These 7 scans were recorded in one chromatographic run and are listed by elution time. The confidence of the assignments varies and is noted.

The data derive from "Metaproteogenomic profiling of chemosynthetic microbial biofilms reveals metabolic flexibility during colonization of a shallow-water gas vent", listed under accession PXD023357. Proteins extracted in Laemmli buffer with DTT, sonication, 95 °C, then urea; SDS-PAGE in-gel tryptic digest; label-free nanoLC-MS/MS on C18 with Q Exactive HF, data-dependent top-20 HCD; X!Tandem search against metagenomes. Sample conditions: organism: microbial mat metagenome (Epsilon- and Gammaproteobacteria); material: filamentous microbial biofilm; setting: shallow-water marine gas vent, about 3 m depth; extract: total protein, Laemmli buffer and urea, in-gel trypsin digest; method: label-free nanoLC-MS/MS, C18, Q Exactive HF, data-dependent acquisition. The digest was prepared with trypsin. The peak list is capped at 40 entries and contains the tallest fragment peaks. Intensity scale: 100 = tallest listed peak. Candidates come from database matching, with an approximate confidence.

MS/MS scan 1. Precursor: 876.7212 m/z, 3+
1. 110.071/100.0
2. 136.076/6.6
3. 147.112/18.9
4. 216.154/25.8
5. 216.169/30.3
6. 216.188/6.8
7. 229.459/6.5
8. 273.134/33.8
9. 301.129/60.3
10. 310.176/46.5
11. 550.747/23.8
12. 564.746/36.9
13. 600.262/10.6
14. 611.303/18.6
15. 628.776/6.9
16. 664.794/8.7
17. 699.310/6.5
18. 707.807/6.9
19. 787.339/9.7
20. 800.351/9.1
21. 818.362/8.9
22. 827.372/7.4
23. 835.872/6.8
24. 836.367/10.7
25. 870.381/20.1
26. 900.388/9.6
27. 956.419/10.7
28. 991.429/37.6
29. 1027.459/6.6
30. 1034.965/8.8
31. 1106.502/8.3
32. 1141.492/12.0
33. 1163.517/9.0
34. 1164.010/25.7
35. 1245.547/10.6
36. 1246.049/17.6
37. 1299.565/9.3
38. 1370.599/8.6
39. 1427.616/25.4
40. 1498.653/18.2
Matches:
* HYDSGVQFGHAGASANAESETAEYK as its M+2 isotope - 99%
Formula: C112H160N32O42
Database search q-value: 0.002
Neutral mass: 2627.142 Da (M+2 peak)
Stretches of unproven order: H1-Y2, D3-Q7, F8-G9, S19-E20, T21-E23
Peak annotations:
1. 110.071/100.0 = imm. H
2. 136.076/6.6 = imm. Y
3. 147.112/18.9 = y1
4. 216.154/25.8 = ?
5. 216.169/30.3 = ?
6. 216.188/6.8 = ?
7. 229.459/6.5 = ?
8. 273.134/33.8 = a2
9. 301.129/60.3 = b2
10. 310.176/46.5 = y2
11. 550.747/23.8 = ?
12. 564.746/36.9 = b10^2
13. 600.262/10.6 = b11^2
14. 611.303/18.6 = y5
15. 628.776/6.9 = b12^2
16. 664.794/8.7 = ?
17. 699.310/6.5 = b14-NH3^2
18. 707.807/6.9 = b14^2
19. 787.339/9.7 = b7
20. 800.351/9.1 = b16^2
21. 818.362/8.9 = y16^2
22. 827.372/7.4 = y7
23. 835.872/6.8 = b17^2
24. 836.367/10.7 = b17^2 isotope
25. 870.381/20.1 = p-NH3^3
26. 900.388/9.6 = b18^2
27. 956.419/10.7 = y8
28. 991.429/37.6 = b9
29. 1027.459/6.6 = y9
30. 1034.965/8.8 = ?
31. 1106.502/8.3 = ?
32. 1141.492/12.0 = y10
33. 1163.517/9.0 = y23^2
34. 1164.010/25.7 = y23^2 isotope
35. 1245.547/10.6 = ?
36. 1246.049/17.6 = ?
37. 1299.565/9.3 = y12
38. 1370.599/8.6 = y13
39. 1427.616/25.4 = y14
40. 1498.653/18.2 = y15

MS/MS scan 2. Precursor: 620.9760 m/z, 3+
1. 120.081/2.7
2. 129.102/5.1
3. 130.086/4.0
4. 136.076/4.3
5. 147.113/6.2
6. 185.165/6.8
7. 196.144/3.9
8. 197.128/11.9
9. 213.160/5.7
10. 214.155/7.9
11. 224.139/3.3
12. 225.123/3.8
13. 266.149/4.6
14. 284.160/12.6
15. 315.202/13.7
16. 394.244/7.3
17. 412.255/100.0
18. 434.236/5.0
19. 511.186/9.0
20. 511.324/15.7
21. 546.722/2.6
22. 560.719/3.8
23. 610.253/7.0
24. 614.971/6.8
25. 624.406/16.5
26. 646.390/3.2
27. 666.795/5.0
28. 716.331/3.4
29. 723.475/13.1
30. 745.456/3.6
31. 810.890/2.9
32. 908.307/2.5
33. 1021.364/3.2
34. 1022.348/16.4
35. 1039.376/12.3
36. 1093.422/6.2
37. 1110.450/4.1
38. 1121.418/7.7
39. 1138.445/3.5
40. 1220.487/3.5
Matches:
* QLDNMDDGNIVIVPPAK and a sodium ion in place of a proton (+21.982 Da), position not fixed by the fragments - 20%
* QLDNMDDGNVIIVPPAK and a sodium ion in place of a proton (+21.982 Da), position not fixed by the fragments - 20%
* something unlisted - 60%
The order of two neighbouring residues is in doubt.
Neutral mass: 1859.906 Da
Peak annotations, assuming the first:
1. 120.081/2.7 = ?
2. 129.102/5.1 = y1-H2O
3. 130.086/4.0 = y1-NH3
4. 136.076/4.3 = ?
5. 147.113/6.2 = y1
6. 185.165/6.8 = internal IV-CO
7. 196.144/3.9 = ?
8. 197.128/11.9 = internal VP
9. 213.160/5.7 = internal IV
10. 214.155/7.9 = a2
11. 224.139/3.3 = b2-H2O
12. 225.123/3.8 = b2-NH3
13. 266.149/4.6 = internal PPA
14. 284.160/12.6 = ?
15. 315.202/13.7 = y3
16. 394.244/7.3 = y4-H2O
17. 412.255/100.0 = y4
18. 434.236/5.0 = ?
19. 511.186/9.0 = ?
20. 511.324/15.7 = y5
21. 546.722/2.6 = ?
22. 560.719/3.8 = ?
23. 610.253/7.0 = ?
24. 614.971/6.8 = p-H2O^3
25. 624.406/16.5 = y6
26. 646.390/3.2 = ?
27. 666.795/5.0 = ?
28. 716.331/3.4 = ?
29. 723.475/13.1 = y7
30. 745.456/3.6 = ?
31. 810.890/2.9 = ?
32. 908.307/2.5 = ?
33. 1021.364/3.2 = ?
34. 1022.348/16.4 = ?
35. 1039.376/12.3 = ?
36. 1093.422/6.2 = ?
37. 1110.450/4.1 = a10
38. 1121.418/7.7 = b10-NH3
39. 1138.445/3.5 = b10
40. 1220.487/3.5 = b11-NH3

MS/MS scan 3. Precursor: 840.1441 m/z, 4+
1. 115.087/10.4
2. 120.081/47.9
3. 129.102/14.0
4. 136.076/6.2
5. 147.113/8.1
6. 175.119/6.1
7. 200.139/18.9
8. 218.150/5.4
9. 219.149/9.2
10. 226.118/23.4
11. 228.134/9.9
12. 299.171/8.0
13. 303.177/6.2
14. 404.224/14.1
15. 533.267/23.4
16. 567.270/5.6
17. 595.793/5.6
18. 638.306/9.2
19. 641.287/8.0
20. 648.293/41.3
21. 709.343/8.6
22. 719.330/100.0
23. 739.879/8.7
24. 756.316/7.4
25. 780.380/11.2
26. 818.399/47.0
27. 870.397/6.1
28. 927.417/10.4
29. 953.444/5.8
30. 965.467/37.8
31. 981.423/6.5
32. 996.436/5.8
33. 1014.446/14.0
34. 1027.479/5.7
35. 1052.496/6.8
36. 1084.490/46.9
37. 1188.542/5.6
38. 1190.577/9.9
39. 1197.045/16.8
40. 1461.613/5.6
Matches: unassigned
Neutral mass: 3356.547 Da

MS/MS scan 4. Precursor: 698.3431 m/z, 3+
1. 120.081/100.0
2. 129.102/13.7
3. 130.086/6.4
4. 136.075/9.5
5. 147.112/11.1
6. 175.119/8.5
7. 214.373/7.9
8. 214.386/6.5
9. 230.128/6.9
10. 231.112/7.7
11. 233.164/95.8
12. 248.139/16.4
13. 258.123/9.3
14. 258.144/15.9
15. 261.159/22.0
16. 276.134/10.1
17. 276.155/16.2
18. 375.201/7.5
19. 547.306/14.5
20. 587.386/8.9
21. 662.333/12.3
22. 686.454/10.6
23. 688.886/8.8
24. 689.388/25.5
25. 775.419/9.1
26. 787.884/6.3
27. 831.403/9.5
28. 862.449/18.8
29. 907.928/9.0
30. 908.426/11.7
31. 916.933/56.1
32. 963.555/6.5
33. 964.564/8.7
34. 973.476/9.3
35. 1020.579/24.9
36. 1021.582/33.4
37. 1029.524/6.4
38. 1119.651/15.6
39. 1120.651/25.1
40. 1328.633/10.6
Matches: unknown
Neutral mass: 2092.007 Da

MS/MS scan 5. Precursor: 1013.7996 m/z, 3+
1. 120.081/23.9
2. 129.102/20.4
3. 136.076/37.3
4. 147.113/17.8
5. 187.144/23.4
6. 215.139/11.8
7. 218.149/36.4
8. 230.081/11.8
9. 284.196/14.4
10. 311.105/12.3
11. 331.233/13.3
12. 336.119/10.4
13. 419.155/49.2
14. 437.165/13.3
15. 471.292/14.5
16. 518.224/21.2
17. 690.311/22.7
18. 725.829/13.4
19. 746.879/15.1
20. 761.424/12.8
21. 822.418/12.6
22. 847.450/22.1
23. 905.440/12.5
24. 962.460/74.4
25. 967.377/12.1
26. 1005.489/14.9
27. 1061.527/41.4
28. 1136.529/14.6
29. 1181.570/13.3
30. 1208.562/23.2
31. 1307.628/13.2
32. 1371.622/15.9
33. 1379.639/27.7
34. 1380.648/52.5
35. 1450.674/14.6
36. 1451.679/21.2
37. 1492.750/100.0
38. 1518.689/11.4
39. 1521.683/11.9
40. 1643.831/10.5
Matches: no peptide assigned
Neutral mass: 3038.377 Da

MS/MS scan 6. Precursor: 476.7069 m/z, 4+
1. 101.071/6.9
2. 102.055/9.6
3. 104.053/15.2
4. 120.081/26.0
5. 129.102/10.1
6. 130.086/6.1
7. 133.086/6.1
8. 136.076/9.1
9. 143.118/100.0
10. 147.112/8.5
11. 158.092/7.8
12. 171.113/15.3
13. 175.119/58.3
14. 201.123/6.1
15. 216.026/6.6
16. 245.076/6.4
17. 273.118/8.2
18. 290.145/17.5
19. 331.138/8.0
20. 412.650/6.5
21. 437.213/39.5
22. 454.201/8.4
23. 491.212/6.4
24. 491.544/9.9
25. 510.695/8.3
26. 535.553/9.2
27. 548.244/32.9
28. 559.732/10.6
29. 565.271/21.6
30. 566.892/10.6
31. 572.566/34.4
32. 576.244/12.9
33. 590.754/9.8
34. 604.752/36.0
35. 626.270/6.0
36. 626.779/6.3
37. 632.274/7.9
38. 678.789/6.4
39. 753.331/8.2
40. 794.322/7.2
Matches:
* GIEDELEVVEGMQFDR plus a calcium ion in place of two protons (+37.947 Da), site not determined - 40%
* something unlisted - 60%
Neutral mass: 1902.798 Da
Peak annotations:
1. 101.071/6.9 = imm. Q
2. 102.055/9.6 = imm. E
3. 104.053/15.2 = imm. M
4. 120.081/26.0 = imm. F
5. 129.102/10.1 = ?
6. 130.086/6.1 = ?
7. 133.086/6.1 = ?
8. 136.076/9.1 = ?
9. 143.118/100.0 = a2
10. 147.112/8.5 = ?
11. 158.092/7.8 = y1-NH3
12. 171.113/15.3 = b2
13. 175.119/58.3 = y1
14. 201.123/6.1 = ?
15. 216.026/6.6 = ?
16. 245.076/6.4 = internal ED
17. 273.118/8.2 = y2-NH3
18. 290.145/17.5 = y2
19. 331.138/8.0 = ?
20. 412.650/6.5 = ?
21. 437.213/39.5 = y3
22. 454.201/8.4 = ?
23. 491.212/6.4 = ?
24. 491.544/9.9 = ?
25. 510.695/8.3 = ?
26. 535.553/9.2 = ?
27. 548.244/32.9 = y4-NH3
28. 559.732/10.6 = ?
29. 565.271/21.6 = y4
30. 566.892/10.6 = ?
31. 572.566/34.4 = ?
32. 576.244/12.9 = ?
33. 590.754/9.8 = ?
34. 604.752/36.0 = ?
35. 626.270/6.0 = ?
36. 626.779/6.3 = ?
37. 632.274/7.9 = ?
38. 678.789/6.4 = ?
39. 753.331/8.2 = y6
40. 794.322/7.2 = y13-NH3^2

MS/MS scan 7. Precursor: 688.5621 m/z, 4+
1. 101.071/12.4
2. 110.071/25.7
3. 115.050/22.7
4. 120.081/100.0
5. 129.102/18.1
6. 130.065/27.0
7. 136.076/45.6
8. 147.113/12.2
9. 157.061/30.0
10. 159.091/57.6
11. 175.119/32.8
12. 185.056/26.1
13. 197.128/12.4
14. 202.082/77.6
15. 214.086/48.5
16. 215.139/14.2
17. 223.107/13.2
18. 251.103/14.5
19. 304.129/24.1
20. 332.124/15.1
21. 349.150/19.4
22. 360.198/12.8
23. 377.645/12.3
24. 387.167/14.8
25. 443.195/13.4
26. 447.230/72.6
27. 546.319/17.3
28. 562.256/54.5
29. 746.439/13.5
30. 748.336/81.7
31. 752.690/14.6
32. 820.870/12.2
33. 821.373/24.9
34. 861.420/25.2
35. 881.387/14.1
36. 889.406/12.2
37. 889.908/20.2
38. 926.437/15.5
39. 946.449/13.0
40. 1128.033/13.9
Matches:
* SNFM(ox)SYLIHSVWQQEIWDSNAR plus an aluminium ion in place of three protons (+23.958 Da), site not determined - 30%
* SNFMSYLIHSVW(ox)QQEIWDSNAR and an aluminium ion in place of three protons (+23.958 Da), position not fixed by the fragments - 5%
* something unlisted - 65%
Too few site-determining ions to place the modification firmly.
Neutral mass: 2750.219 Da
Peak annotations, assuming the first:
1. 101.071/12.4 = imm. Q
2. 110.071/25.7 = imm. H
3. 115.050/22.7 = ?
4. 120.081/100.0 = imm. F
5. 129.102/18.1 = ?
6. 130.065/27.0 = ?
7. 136.076/45.6 = imm. Y
8. 147.113/12.2 = ?
9. 157.061/30.0 = ?
10. 159.091/57.6 = imm. W
11. 175.119/32.8 = y1
12. 185.056/26.1 = b2-NH3
13. 197.128/12.4 = ?
14. 202.082/77.6 = b2
15. 214.086/48.5 = ?
16. 215.139/14.2 = ?
17. 223.107/13.2 = internal SY-CO
18. 251.103/14.5 = internal SY
19. 304.129/24.1 = ?
20. 332.124/15.1 = b3-NH3
21. 349.150/19.4 = b3
22. 360.198/12.8 = y3
23. 377.645/12.3 = ?
24. 387.167/14.8 = ?
25. 443.195/13.4 = ?
26. 447.230/72.6 = y4
27. 546.319/17.3 = ?
28. 562.256/54.5 = y5
29. 746.439/13.5 = ?
30. 748.336/81.7 = y6
31. 752.690/14.6 = y18^3
32. 820.870/12.2 = ?
33. 821.373/24.9 = ?
34. 861.420/25.2 = y7
35. 881.387/14.1 = y14-H2O^2
36. 889.406/12.2 = ?
37. 889.908/20.2 = ?
38. 926.437/15.5 = ?
39. 946.449/13.0 = ?
40. 1128.033/13.9 = ?